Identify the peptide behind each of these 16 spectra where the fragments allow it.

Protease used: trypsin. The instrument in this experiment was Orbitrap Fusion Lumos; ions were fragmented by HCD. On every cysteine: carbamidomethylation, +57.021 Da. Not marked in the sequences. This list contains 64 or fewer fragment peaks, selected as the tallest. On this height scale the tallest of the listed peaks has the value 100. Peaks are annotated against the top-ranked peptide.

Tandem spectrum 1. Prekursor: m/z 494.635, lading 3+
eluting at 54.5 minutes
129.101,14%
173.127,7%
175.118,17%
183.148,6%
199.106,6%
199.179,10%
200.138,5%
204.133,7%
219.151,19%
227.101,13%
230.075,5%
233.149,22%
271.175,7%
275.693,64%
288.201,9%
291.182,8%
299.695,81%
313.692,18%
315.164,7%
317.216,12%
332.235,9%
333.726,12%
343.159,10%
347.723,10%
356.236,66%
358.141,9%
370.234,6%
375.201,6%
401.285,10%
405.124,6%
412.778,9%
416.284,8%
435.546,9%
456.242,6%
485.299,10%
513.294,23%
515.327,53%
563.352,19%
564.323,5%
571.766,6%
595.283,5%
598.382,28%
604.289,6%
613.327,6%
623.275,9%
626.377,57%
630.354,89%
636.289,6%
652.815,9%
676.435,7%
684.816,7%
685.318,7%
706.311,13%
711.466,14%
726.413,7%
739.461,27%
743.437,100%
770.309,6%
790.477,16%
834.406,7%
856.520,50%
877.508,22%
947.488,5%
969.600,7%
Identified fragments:
m/z 175.118: y1 +R
m/z 288.201: y2 +L
m/z 401.285: y3 +I
m/z 515.327: y4 +N
m/z 630.354: y5 +D
m/z 743.437: y6 +L
m/z 856.520: y7 +L
m/z 969.600: y8 +I
m/z 513.294: b4
m/z 626.377: b5 +I
m/z 313.692: b5²⁺
m/z 739.461: b6 +L
m/z 370.234: b6²⁺
m/z 271.175: y2-NH3
m/z 613.327: y5-NH3
m/z 726.413: y6-NH3
m/z 485.299: a4
m/z 598.382: a5
m/z 711.466: a6
m/z 230.075: DN internal
m/z 343.159: LDN internal
m/z 456.242: LLDN internal
Peptide: RKPMILLDNILR, 0.99
Formula: C66H120N20O16S
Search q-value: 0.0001
Neutral mass: 1480.883 Da

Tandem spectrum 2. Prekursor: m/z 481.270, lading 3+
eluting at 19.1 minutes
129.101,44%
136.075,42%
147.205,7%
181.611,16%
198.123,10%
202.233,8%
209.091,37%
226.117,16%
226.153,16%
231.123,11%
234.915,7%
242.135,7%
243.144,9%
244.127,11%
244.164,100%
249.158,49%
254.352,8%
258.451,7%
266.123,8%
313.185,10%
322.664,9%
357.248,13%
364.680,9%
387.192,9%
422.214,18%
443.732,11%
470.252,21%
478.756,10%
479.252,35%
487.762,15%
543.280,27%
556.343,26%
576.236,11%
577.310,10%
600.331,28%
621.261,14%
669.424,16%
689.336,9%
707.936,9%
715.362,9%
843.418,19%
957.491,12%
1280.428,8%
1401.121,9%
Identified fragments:
m/z 244.164: y2 +PK
m/z 357.248: y3 +L
m/z 556.343: y5 +AQ
m/z 669.424: y6 +L
m/z 600.331: y10²⁺
m/z 243.144: b2 +NK
m/z 387.192: b6²⁺
m/z 443.732: b7²⁺ +L
m/z 957.491: b8 +A
m/z 479.252: b8²⁺
m/z 543.280: b9²⁺ +Q
m/z 129.101: y1-H2O
m/z 226.153: y2-H2O
m/z 226.117: b2-NH3
m/z 470.252: b8-H2O²⁺
m/z 266.123: HQ internal
m/z 313.185: LAQ internal
Peptide: NKHQQHLAQLPK, 0.99
Formula: C63H104N22O17
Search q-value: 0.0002
Neutral mass: 1440.788 Da

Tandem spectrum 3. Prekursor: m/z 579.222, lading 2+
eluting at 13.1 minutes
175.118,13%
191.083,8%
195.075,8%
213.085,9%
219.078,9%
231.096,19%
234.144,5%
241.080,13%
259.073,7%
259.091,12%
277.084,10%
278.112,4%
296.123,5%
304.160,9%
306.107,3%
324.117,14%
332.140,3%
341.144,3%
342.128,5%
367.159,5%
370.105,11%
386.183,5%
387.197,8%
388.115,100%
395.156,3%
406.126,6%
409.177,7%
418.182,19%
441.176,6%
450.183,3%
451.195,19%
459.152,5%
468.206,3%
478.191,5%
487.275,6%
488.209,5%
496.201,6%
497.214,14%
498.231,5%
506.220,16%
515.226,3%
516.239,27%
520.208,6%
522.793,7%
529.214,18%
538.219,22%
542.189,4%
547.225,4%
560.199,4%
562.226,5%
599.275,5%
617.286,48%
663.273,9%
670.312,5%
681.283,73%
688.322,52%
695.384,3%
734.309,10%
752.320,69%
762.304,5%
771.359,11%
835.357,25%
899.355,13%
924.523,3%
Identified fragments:
m/z 175.118: y1 +R
m/z 304.160: y2 +E
m/z 451.195: y3 +M[Oxidation]
m/z 681.283: y5 +TE
m/z 341.144: y5²⁺
m/z 752.320: y6 +A
m/z 899.355: y7 +M[Oxidation]
m/z 450.183: y7²⁺
m/z 259.091: b2 +EE
m/z 406.126: b3 +M[Oxidation]
m/z 387.197: y3-CH4SO
m/z 516.239: y4-CH4SO
m/z 562.226: y4-H2O
m/z 617.286: y5-CH4SO
m/z 663.273: y5-H2O
m/z 332.140: y5-H2O²⁺
m/z 688.322: y6-CH4SO
m/z 734.309: y6-H2O
m/z 835.357: y7-CH4SO
m/z 418.182: y7-CH4SO²⁺
m/z 441.176: y7-H2O²⁺
m/z 241.080: b2-H2O
m/z 342.128: b3-CH4SO
m/z 388.115: b3-H2O
m/z 459.152: b4-H2O
m/z 560.199: b5-H2O
m/z 231.096: a2
m/z 547.225: prec-CH4SO²⁺
m/z 191.083: M[Oxidation]A-CO internal
m/z 219.078: M[Oxidation]A internal
m/z 259.073: EM[Oxidation]-H2O internal
m/z 277.084: EM[Oxidation] internal
Peptide: EEM[Oxidation]ATEM[Oxidation]ER, 0.99
Formula: C43H72N12O21S2
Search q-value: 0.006
Neutral mass: 1156.429 Da

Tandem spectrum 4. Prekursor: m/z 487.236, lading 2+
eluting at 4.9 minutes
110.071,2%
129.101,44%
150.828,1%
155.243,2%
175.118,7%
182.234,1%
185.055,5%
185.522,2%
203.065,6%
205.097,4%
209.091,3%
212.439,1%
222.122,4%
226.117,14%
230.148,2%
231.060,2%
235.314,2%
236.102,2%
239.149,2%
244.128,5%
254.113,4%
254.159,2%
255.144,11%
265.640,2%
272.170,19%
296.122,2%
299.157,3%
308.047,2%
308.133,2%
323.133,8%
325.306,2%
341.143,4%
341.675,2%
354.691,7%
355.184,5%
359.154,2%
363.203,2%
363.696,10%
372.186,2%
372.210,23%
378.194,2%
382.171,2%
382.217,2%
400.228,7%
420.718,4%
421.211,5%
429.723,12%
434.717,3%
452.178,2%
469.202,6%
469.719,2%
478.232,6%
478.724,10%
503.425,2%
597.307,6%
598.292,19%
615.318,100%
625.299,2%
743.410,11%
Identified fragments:
m/z 175.118: y1 +R
m/z 272.170: y2 +P
m/z 400.228: y3 +Q
m/z 615.318: y5 +QS
m/z 743.410: y6 +K
m/z 372.210: y6²⁺
m/z 429.723: y7²⁺ +D
m/z 231.060: b2 +DD
m/z 359.154: b3 +K
m/z 254.159: y2-H2O
m/z 255.144: y2-NH3
m/z 382.217: y3-H2O
m/z 597.307: y5-H2O
m/z 598.292: y5-NH3
m/z 299.157: y5-H2O²⁺
m/z 363.203: y6-H2O²⁺
m/z 363.696: y6-NH3²⁺
m/z 420.718: y7-H2O²⁺
m/z 421.211: y7-NH3²⁺
m/z 341.143: b3-H2O
m/z 469.202: b4-H2O
m/z 203.065: a2
m/z 478.232: prec-H2O²⁺
m/z 478.724: prec-NH3²⁺
m/z 226.117: QP internal
m/z 244.128: DK internal
m/z 372.186: DKQ internal
Peptide: DDKQSQPR, 0.99
Formula: C38H64N14O16
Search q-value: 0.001
Neutral mass: 972.457 Da

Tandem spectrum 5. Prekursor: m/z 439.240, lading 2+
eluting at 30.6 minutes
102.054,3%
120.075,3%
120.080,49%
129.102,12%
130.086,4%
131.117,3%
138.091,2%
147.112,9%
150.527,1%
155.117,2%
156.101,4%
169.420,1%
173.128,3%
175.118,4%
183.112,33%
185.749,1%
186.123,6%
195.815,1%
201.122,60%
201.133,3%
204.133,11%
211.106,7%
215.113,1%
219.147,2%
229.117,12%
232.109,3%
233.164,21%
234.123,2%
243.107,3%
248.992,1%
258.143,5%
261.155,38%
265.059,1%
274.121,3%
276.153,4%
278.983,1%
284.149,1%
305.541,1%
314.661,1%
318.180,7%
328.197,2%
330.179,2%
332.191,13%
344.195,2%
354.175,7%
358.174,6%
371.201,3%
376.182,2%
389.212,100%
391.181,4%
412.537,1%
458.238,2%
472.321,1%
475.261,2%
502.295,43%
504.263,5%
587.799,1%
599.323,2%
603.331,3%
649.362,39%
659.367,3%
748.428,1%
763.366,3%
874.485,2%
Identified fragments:
m/z 147.112: y1 +K
m/z 204.133: y2 +G
m/z 261.155: y3 +G
m/z 332.191: y4 +A
m/z 389.212: y5 +G
m/z 502.295: y6 +L
m/z 649.362: y7 +F
m/z 748.428: y8 +V
m/z 229.117: b2 +EV
m/z 376.182: b3 +F
m/z 129.102: y1-H2O
m/z 130.086: y1-NH3
m/z 186.123: y2-H2O
m/z 211.106: b2-H2O
m/z 358.174: b3-H2O
m/z 102.054: a1
m/z 201.122: a2
m/z 243.107: GAGG internal
m/z 318.180: FLG internal
m/z 120.080: imm(F)
Peptide: EVFLGAGGK, 0.99
Formula: C40H64N10O12
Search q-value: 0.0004
Neutral mass: 876.465 Da

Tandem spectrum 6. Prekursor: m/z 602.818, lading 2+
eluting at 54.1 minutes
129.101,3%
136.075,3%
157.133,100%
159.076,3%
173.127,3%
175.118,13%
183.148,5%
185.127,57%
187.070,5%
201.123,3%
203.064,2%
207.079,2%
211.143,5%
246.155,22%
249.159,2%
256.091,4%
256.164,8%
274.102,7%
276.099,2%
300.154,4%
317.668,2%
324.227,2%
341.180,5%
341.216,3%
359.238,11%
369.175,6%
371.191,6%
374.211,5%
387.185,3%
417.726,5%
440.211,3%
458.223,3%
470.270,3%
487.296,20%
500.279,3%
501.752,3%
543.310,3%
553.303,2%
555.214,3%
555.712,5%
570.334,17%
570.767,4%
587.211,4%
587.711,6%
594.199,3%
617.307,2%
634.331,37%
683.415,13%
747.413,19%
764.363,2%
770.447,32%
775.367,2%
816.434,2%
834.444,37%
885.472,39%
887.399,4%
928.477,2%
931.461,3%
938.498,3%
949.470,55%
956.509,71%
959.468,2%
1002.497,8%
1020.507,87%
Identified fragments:
m/z 175.118: y1 +R
m/z 246.155: y2 +A
m/z 359.238: y3 +L
m/z 487.296: y4 +Q
m/z 634.331: y5 +M[Oxidation]
m/z 317.668: y5²⁺
m/z 747.413: y6 +L
m/z 374.211: y6²⁺
m/z 834.444: y7 +S
m/z 417.726: y7²⁺
m/z 949.470: y8 +D
m/z 1020.507: y9 +A
m/z 185.127: b2 +AL
m/z 256.164: b3 +A
m/z 371.191: b4 +D
m/z 458.223: b5 +S
m/z 470.270: y4-NH3
m/z 570.334: y5-CH4SO
m/z 617.307: y5-NH3
m/z 683.415: y6-CH4SO
m/z 770.447: y7-CH4SO
m/z 816.434: y7-H2O
m/z 885.472: y8-CH4SO
m/z 931.461: y8-H2O
m/z 956.509: y9-CH4SO
m/z 1002.497: y9-H2O
m/z 501.752: y9-H2O²⁺
m/z 440.211: b5-H2O
m/z 157.133: a2
m/z 159.076: AD-CO internal
m/z 173.127: SL-CO internal
m/z 187.070: AD internal
m/z 201.123: SL internal
m/z 203.064: DS internal
m/z 256.091: ADS-H2O internal
m/z 274.102: ADS internal
m/z 276.099: M[Oxidation]Q internal
m/z 300.154: LAD internal
m/z 387.185: LADS internal
Peptide: ALADSLM[Oxidation]QLAR, 0.99
Formula: C50H89N15O17S
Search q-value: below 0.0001
Neutral mass: 1203.621 Da

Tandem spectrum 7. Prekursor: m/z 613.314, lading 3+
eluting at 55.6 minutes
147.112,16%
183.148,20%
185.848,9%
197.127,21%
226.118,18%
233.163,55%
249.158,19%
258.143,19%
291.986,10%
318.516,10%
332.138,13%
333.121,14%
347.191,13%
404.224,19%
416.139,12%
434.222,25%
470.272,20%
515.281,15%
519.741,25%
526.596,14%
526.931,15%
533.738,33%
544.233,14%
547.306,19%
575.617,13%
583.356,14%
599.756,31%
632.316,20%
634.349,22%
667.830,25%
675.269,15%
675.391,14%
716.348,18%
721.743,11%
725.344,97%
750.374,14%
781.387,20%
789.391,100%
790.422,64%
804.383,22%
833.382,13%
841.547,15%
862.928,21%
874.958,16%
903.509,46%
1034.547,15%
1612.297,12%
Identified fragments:
m/z 147.112: y1 +K
m/z 347.191: y3 +AE
m/z 434.222: y4 +S
m/z 547.306: y5 +L
m/z 790.422: y7 +DK
m/z 903.509: y8 +L
m/z 1034.547: y9 +M
m/z 632.316: y11²⁺ +ND
m/z 667.830: y12²⁺ +A
m/z 725.344: y13²⁺ +D
m/z 789.391: y14²⁺ +K
m/z 526.596: y14³⁺
m/z 862.928: y15²⁺ +F
m/z 575.617: y15³⁺
m/z 804.383: b7
m/z 258.143: y2-H2O
m/z 233.163: a2
m/z 416.139: DAND internal
m/z 526.931: y14³⁺ iso1
Peptide: LFKDANDMLDKLSAEK, 0.99
Formula: C80H132N20O27S
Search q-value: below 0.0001
Neutral mass: 1836.920 Da

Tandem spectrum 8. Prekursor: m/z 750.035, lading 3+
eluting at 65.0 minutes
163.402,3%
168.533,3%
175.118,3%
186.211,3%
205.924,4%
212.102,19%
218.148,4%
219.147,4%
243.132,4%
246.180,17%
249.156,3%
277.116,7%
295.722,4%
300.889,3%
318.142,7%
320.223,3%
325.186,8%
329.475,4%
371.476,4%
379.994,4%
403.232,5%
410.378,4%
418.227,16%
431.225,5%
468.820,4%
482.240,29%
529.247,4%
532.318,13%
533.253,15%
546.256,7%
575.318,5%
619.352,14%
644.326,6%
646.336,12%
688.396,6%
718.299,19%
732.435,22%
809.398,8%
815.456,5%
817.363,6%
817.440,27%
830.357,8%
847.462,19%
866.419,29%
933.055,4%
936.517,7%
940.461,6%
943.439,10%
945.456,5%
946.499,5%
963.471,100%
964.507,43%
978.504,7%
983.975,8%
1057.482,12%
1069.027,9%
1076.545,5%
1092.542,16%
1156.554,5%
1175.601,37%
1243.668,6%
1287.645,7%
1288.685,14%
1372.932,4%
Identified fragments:
m/z 175.118: y1 +R
m/z 532.318: y4 +PFL
m/z 619.352: y5 +S
m/z 732.435: y6 +L
m/z 847.462: y7 +D
m/z 978.504: y8 +M
m/z 1092.542: y9 +N
m/z 830.357: b8
m/z 943.439: b9 +L
m/z 1057.482: b10 +N
m/z 529.247: b10²⁺
m/z 1156.554: b11 +V
m/z 1287.645: y11-H2O
m/z 644.326: y11-H2O²⁺
Peptide: GCSFHGLALNVNMDLSPFLR, 0.99
Formula: C99H154N28O28S2
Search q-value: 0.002
Neutral mass: 2247.083 Da

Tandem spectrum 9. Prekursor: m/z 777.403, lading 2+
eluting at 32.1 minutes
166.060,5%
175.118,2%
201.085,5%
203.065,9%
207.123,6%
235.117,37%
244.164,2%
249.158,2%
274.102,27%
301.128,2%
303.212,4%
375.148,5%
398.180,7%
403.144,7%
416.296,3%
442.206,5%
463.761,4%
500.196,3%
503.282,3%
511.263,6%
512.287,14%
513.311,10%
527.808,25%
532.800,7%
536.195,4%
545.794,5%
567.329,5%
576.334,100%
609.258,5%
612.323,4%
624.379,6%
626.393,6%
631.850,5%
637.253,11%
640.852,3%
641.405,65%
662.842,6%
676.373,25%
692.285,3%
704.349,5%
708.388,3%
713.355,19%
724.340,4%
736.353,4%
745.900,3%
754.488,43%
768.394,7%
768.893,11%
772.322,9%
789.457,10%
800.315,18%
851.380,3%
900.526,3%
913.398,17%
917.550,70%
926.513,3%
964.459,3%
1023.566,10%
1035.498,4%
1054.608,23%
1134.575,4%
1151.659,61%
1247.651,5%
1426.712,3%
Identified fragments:
m/z 303.212: y2 +RK
m/z 416.296: y3 +L
m/z 641.405: y5 +PQ
m/z 754.488: y6 +L
m/z 917.550: y7 +Y
m/z 1054.608: y8 +H
m/z 527.808: y8²⁺
m/z 1151.659: y9 +P
m/z 576.334: y9²⁺
m/z 640.852: y10²⁺ +E
m/z 676.373: y11²⁺ +A
m/z 203.065: b2 +SD
m/z 274.102: b3 +A
m/z 403.144: b4 +E
m/z 500.196: b5 +P
m/z 637.253: b6 +H
m/z 800.315: b7 +Y
m/z 913.398: b8 +L
m/z 704.349: b12²⁺
m/z 624.379: y5-NH3
m/z 900.526: y7-NH3
m/z 631.850: y10-H2O²⁺
m/z 375.148: a4
m/z 609.258: a6
m/z 772.322: a7
m/z 768.394: prec-H2O²⁺
m/z 768.893: prec-NH3²⁺
m/z 201.085: AE internal
m/z 207.123: PH-CO internal
m/z 235.117: PH internal
m/z 301.128: HY internal
m/z 398.180: PHY internal
m/z 511.263: PHYL internal
Peptide: SDAEPHYLPQLRK, 0.99
Formula: C69H108N20O21
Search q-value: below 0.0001
Neutral mass: 1552.791 Da

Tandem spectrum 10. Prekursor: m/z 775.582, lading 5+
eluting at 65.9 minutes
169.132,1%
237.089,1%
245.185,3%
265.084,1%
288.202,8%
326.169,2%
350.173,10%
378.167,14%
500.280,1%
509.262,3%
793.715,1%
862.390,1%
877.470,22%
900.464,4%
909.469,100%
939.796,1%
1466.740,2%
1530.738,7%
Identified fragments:
m/z 862.390: b8
Peptide: FLAETDQGPVPVEITAVEDDHVVVDGNHM[Oxidation]LAGQNLK, 0.60
Neutral mass: 3872.874 Da

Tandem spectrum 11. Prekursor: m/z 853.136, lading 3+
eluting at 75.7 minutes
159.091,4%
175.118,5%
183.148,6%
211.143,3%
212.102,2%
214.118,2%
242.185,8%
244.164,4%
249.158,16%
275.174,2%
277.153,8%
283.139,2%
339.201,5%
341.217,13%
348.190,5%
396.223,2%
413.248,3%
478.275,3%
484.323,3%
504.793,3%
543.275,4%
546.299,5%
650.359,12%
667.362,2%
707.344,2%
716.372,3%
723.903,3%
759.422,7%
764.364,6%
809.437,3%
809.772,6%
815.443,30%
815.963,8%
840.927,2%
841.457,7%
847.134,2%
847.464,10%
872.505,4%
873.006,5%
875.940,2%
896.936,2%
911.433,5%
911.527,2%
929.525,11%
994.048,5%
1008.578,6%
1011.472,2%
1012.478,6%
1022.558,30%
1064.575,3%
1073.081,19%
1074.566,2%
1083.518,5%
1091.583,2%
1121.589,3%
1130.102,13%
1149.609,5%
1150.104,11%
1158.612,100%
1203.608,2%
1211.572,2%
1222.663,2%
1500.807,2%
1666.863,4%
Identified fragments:
m/z 175.118: y1 +R
m/z 650.359: y5
m/z 1091.583: y9
m/z 546.299: y9²⁺
m/z 667.362: y11²⁺ +LE
m/z 723.903: y12²⁺ +L
m/z 759.422: y13²⁺ +A
m/z 815.963: y14²⁺ +L
m/z 872.505: y15²⁺ +L
m/z 929.525: y16²⁺ +N
m/z 994.048: y17²⁺ +E
m/z 1022.558: y18²⁺ +G
m/z 1073.081: y19²⁺ +T
m/z 1130.102: y20²⁺ +N
m/z 1158.612: y21²⁺ +G
m/z 1222.663: y22²⁺ +K
m/z 815.443: y22³⁺
m/z 242.185: b2 +LK
m/z 413.248: b4 +GN
m/z 1074.566: y9-NH3
m/z 1203.608: y10-NH3
m/z 1500.807: y13-NH3
m/z 1064.575: y19-NH3²⁺
m/z 1121.589: y20-NH3²⁺
m/z 1149.609: y21-H2O²⁺
m/z 1150.104: y21-NH3²⁺
m/z 396.223: b4-NH3
m/z 277.153: b6-H2O²⁺
m/z 847.134: prec-H2O³⁺
m/z 847.464: prec-NH3³⁺
m/z 214.118: NV internal
m/z 341.217: NLL internal
m/z 873.006: y15²⁺ iso1
Peptide: LKGNTGENLLALLEGRLDNVVYR, 0.99
Formula: C112H189N33O35
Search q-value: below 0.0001
Neutral mass: 2556.386 Da

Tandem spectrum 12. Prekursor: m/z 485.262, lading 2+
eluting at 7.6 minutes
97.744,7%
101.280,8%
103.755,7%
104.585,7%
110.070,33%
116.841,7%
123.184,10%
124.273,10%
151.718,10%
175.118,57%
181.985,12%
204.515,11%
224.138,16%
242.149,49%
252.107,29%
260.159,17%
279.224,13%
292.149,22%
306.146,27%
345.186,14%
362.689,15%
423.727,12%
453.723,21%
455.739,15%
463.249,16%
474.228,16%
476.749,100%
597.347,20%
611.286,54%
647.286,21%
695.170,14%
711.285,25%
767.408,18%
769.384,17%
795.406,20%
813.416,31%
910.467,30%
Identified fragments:
m/z 175.118: y1 +R
m/z 597.347: y5
m/z 813.416: y7 +SE
m/z 474.228: b4
m/z 611.286: b5 +H
m/z 306.146: b5²⁺
m/z 362.689: b6²⁺ +I
m/z 795.406: b7 +A
m/z 345.186: a3
m/z 767.408: a7
m/z 476.749: prec-NH3²⁺
m/z 110.070: imm(H)
Peptide: RSETHIAR, 0.95
Formula: C39H68N16O13
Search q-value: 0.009
Neutral mass: 968.509 Da

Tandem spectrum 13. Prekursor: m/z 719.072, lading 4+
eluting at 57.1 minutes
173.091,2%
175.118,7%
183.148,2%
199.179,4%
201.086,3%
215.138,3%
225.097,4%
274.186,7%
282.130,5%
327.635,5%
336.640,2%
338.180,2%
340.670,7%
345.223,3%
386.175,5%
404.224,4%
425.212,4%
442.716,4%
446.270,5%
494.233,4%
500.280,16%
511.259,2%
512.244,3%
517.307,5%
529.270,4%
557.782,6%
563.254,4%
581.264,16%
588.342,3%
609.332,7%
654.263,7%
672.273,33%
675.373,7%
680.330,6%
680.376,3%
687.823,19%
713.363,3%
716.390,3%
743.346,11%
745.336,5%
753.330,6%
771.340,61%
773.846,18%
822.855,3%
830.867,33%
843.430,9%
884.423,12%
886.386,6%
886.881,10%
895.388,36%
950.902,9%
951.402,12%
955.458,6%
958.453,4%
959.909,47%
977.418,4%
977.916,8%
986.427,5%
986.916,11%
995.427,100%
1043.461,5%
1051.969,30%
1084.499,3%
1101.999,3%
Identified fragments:
m/z 175.118: y1 +R
m/z 345.223: y3 +IG
m/z 446.270: y4 +T
m/z 609.332: y5 +Y
m/z 843.430: y7 +YA
m/z 958.453: y8 +D
m/z 557.782: y9²⁺ +R
m/z 687.823: y11²⁺ +ME
m/z 745.336: y12²⁺ +D
m/z 773.846: y13²⁺ +G
m/z 830.867: y14²⁺ +N
m/z 895.388: y15²⁺ +E
m/z 959.909: y16²⁺ +E
m/z 995.427: y17²⁺ +A
m/z 1051.969: y18²⁺ +I
m/z 225.097: b2 +HS
m/z 338.180: b3 +L
m/z 425.212: b4 +S
m/z 512.244: b5 +S
m/z 672.273: b6 +C
m/z 336.640: b6²⁺
m/z 771.340: b7 +V
m/z 386.175: b7²⁺
m/z 884.423: b8 +I
m/z 442.716: b8²⁺
m/z 955.458: b9 +A
m/z 1084.499: b10 +E
m/z 886.386: y15-H2O²⁺
m/z 886.881: y15-NH3²⁺
m/z 950.902: y16-H2O²⁺
m/z 951.402: y16-NH3²⁺
m/z 986.427: y17-H2O²⁺
m/z 986.916: y17-NH3²⁺
m/z 1043.461: y18-NH3²⁺
m/z 494.233: b5-H2O
m/z 654.263: b6-H2O
m/z 327.635: b6-H2O²⁺
m/z 753.330: b7-H2O
m/z 743.346: a7
m/z 173.091: AE-CO internal
m/z 201.086: AE internal
m/z 215.138: TI internal
Peptide: HSLSSCVIAEENGDMERDYAYTIGR, 0.99
Formula: C119H185N35O44S2
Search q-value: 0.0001
Neutral mass: 2872.259 Da

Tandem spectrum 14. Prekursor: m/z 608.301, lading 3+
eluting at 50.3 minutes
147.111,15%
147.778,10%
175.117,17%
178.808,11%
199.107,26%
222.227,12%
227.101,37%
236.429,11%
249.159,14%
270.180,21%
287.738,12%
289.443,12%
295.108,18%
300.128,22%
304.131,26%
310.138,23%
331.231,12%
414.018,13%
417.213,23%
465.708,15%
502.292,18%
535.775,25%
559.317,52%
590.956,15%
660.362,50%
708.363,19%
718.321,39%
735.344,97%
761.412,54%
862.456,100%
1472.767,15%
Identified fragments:
m/z 147.111: y1 +K
m/z 331.231: y3 +AL
m/z 502.292: y5 +GN
m/z 559.317: y6 +G
m/z 660.362: y7 +T
m/z 761.412: y8 +T
m/z 862.456: y9 +T
m/z 270.180: b3 +IGV
m/z 417.213: b4 +M[Oxidation]
m/z 735.344: b7 +FGN
m/z 535.775: y11-H2O²⁺
m/z 718.321: b7-NH3
m/z 199.107: PE-CO internal
m/z 227.101: PE internal
m/z 295.108: M[Oxidation]F internal
m/z 300.128: GGNA internal
m/z 304.131: GVM[Oxidation] internal
Peptide: IGVM[Oxidation]FGNPETTTGGNALK, 0.99
Formula: C78H127N21O27S
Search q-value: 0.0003
Neutral mass: 1821.881 Da

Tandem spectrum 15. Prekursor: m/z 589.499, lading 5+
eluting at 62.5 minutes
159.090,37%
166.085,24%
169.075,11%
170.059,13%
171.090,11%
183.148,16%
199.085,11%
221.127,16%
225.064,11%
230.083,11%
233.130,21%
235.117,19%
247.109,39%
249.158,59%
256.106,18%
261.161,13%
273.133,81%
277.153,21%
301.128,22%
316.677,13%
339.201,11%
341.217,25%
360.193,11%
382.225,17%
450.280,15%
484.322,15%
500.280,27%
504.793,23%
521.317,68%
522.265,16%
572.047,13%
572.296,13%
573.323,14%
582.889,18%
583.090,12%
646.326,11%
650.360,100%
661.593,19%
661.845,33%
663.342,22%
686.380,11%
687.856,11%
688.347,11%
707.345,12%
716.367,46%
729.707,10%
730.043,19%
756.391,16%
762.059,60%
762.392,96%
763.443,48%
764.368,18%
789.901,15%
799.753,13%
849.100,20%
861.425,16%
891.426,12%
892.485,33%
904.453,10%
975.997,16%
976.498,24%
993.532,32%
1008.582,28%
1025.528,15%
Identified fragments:
m/z 450.280: y3 +FRK
m/z 521.317: y4 +A
m/z 261.161: y4²⁺
m/z 650.360: y5 +E
m/z 763.443: y6 +L
m/z 382.225: y6²⁺
m/z 892.485: y7 +E
m/z 993.532: y8 +T
m/z 661.845: y11²⁺ +TDI
m/z 1025.528: y17²⁺
m/z 729.707: y18³⁺ +H
m/z 762.059: y19³⁺ +P
m/z 799.753: y20³⁺ +I
m/z 301.128: b2 +NW
m/z 316.677: y5-H2O²⁺
m/z 976.498: y8-NH3
m/z 273.133: a2
m/z 235.117: PH internal
m/z 247.109: VM[Oxidation] internal
m/z 360.193: VM[Oxidation]I internal
m/z 159.090: imm(W)
m/z 730.043: y18³⁺ iso1
m/z 762.392: y19³⁺ iso1
Peptide: NWVM[Oxidation]IPHVTHFDKTDITELEAFRK, 0.99
Formula: C134H203N35O38S
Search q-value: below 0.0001
Neutral mass: 2942.459 Da

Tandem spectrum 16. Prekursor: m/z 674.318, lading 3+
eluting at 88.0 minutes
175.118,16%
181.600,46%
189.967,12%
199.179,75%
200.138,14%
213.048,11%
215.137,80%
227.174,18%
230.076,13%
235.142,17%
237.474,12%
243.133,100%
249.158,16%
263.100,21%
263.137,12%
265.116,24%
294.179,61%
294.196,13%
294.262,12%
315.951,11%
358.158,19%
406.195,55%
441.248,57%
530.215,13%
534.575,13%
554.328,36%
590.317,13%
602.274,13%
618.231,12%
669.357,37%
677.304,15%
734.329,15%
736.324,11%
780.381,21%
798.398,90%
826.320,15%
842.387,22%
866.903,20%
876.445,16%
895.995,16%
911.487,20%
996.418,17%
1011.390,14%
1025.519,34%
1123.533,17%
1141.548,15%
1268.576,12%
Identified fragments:
m/z 294.179: y2 +FK
m/z 441.248: y3 +F
m/z 554.328: y4 +I
m/z 669.357: y5 +D
m/z 798.398: y6 +E
m/z 911.487: y7 +L
m/z 1025.519: y8 +N
m/z 243.133: b2 +LE
m/z 406.195: b3 +Y
m/z 734.329: b6 +VDN
m/z 996.418: b8 +FD
m/z 780.381: y6-H2O
m/z 1123.533: y9-NH3
m/z 602.274: b5-H2O
m/z 215.137: a2
m/z 230.076: DN internal
m/z 235.142: YV-CO internal
m/z 263.100: FD internal
m/z 263.137: YV internal
m/z 358.158: LED internal
Peptide: LEYVDNFDNLEDIFFK, 0.99
Formula: C95H133N19O30
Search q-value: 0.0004
Neutral mass: 2019.932 Da